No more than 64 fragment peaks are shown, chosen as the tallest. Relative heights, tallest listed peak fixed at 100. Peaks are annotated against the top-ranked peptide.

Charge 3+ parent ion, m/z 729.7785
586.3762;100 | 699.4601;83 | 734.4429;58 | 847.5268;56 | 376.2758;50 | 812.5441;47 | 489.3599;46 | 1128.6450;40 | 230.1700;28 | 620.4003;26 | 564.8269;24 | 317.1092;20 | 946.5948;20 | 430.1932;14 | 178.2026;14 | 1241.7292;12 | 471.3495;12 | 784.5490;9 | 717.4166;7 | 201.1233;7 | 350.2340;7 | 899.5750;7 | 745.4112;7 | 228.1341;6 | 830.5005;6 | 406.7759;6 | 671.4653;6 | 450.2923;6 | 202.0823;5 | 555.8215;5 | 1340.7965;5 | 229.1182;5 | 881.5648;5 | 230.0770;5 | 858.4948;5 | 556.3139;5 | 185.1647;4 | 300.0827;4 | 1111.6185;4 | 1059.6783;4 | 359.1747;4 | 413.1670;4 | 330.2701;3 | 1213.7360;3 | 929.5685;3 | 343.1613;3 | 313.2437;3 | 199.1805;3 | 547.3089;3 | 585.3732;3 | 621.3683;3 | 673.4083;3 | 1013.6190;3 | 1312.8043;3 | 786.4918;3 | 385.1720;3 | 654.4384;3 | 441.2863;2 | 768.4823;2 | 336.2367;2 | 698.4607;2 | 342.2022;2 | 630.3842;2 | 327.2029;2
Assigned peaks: y1 +K[TMT6plex] = 376.2758 | y2 +L = 489.3599 | y3 +M = 620.4003 | y4 +N = 734.4429 | y5 +I = 847.5268 | y6 +V = 946.5948 | y7 +L = 1059.6783 | b2 +K[TMT6plex]L = 471.3495 | b3 +D = 586.3762 | b4 +I = 699.4601 | b4 2+ = 350.2340 | b5 +L = 812.5441 | b5 2+ = 406.7759 | b6 +S = 899.5750 | b6 2+ = 450.2923 | b7 +N = 1013.6190 | b8 +D = 1128.6450 | b8 2+ = 564.8269 | b9 +L = 1241.7292 | b9 2+ = 621.3683 | b10 +V = 1340.7965 | y4-NH3 = 717.4166 | y5-NH3 = 830.5005 | y6-NH3 = 929.5685 | b6-H2O = 881.5648 | b6-H2O 2+ = 441.2863 | b8-NH3 = 1111.6185 | b8-H2O 2+ = 555.8215 | b8-NH3 2+ = 556.3139 | a1 = 330.2701 | a4 = 671.4653 | a5 = 784.5490 | a9 = 1213.7360 | a10 = 1312.8043 | LS internal = 201.1233 | SN internal = 202.0823 | IN internal = 228.1341 | LD internal = 229.1182 | ND internal = 230.0770 | SND internal = 317.1092 | VIN internal = 327.2029 | LDI internal = 342.2022 | NDL internal = 343.1613 | INM internal = 359.1747 | LSND internal = 430.1932 | intact tag = 230.1700
Top candidate: K[TMT6plex]LDILSNDLVINMLK[TMT6plex]
ID confidence: 90%
Competing matches: [TMT6plex]-KLDILSNDLVINMLK[TMT6plex] 10%
Same sequence; the site is what is uncertain.
PTMs: a TMT 6/10/11-plex tag on K1 and a TMT 6/10/11-plex tag on K15 | Chemical formula: C93[13C]8H177N21[15N]2O27S | Precursor error: +1.0 ppm | Matched intensity: 92% | Bonds covered: 13 of 14 | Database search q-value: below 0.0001 | Observed mass: 2186.314 Da

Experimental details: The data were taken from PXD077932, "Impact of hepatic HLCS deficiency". Sample from Mus musculus. The sample: run type: fraction series; material: liver; genotype: Hlcs floxed; time: 24 h fasted; tmt mix: eGFP-injected control and iCre-injected Hlcs liver knockout; fraction: 12. Peptides were produced with trypsin as the protease. Precursors were fragmented using HCD; instrument: Orbitrap Fusion Lumos.